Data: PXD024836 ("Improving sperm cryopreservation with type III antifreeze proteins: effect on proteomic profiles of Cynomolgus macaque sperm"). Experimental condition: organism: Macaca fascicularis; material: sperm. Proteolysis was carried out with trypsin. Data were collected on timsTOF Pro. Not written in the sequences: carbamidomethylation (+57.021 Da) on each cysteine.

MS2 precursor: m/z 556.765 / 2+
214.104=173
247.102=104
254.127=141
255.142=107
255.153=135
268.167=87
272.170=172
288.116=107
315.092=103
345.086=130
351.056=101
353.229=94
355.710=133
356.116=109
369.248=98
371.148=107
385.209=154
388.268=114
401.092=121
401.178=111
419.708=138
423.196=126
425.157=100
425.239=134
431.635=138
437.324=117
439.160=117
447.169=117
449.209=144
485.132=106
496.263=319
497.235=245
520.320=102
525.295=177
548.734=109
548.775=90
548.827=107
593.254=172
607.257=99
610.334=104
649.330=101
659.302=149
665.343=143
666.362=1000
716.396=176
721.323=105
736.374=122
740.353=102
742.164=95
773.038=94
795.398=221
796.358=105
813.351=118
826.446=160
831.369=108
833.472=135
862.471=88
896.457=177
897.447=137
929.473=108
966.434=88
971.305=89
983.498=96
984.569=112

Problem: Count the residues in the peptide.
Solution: 10 amino acid residues.

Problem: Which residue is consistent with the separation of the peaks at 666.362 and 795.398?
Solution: The peaks are 129.036 apart, matching glutamate (E) with residue mass 129.043.

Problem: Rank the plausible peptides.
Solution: TDTEGISHPR [confident, 99%]

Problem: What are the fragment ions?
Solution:
m/z 255.14: y2-NH3
m/z 272.17: y2
m/z 288.12: int TEG
m/z 447.17: b4
m/z 496.26: y4
m/z 497.24: y9-H2O^2
m/z 649.33: y6-NH3
m/z 666.36: y6
m/z 795.40: y7
m/z 896.46: y8

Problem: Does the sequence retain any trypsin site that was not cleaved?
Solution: It has none.